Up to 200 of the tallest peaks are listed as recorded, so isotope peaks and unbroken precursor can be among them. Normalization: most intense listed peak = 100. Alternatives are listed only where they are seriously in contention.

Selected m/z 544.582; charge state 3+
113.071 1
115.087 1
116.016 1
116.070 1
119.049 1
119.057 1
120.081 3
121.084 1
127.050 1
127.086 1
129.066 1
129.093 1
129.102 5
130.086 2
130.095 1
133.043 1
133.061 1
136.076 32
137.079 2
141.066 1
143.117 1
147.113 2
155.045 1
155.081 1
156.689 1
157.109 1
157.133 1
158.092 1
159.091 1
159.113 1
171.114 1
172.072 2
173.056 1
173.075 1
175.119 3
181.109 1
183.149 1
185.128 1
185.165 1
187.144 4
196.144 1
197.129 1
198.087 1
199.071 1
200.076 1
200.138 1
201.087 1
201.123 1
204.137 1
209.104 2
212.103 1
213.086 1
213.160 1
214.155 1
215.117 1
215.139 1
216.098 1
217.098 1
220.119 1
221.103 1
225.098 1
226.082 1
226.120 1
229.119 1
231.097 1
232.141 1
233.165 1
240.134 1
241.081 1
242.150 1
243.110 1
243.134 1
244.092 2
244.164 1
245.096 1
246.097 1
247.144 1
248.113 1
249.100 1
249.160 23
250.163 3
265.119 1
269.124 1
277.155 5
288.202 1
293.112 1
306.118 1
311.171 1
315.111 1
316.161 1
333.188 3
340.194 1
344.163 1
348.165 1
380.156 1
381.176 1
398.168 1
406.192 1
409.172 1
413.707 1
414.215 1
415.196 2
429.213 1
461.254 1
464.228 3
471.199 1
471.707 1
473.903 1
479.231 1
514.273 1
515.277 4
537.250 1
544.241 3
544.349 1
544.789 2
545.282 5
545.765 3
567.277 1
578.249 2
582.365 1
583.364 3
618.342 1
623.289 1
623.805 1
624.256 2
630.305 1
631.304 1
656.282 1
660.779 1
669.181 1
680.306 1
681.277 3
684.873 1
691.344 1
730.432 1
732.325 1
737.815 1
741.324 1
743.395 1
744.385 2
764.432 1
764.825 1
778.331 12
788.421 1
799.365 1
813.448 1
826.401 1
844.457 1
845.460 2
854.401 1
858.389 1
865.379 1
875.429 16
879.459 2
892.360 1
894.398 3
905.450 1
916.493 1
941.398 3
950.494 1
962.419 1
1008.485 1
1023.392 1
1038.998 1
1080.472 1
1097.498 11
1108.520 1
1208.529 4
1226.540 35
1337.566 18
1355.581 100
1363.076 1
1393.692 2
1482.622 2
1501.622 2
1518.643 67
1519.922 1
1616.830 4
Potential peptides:
1. LYEERYPGC[+57.0215]MTGR	secure, 99%
Calculated monoisotopic mass: 1630.7232 Da
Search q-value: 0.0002
Protein's organism: Nematostella vectensis
Observed mass: 1630.724 Da
Residues whose order the peaks leave open: none
Labelled peaks:
mz,ion
1355.581,y11
1518.643,y12
1226.540,y10
136.076,imm(Y)
249.160,a2
1337.566,y11-18
778.331,y7
1097.498,y9
277.155,b2
1208.529,y10-18
175.119,y1
681.277,y6
941.398,y8
464.228,y4
250.163,a2 isotope
333.188,y3
137.079,imm(Y) isotope
415.196,int(EER)
1501.622,y12-17
624.256,y5
232.141,y2
158.092,y1-17
293.112,int(YE)
133.043,imm(C(cam))
265.119,int(YE-28)
691.344,b5
316.161,y3-17
854.401,b6
215.117,y2-17
155.081,int(PG)
157.109,y1-18
471.199,y8^2+
127.086,int(PG-28)
315.111,int(PGC[+57.0215])
1008.485,b8
406.192,b3
1080.472,y9-17

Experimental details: The sample analysed here came from Nematostella vectensis. The peptides result from digestion with trypsin. The peptides were measured on Q Exactive. Fragment peaks have been charge-reduced to 1+ wherever their charge could be determined.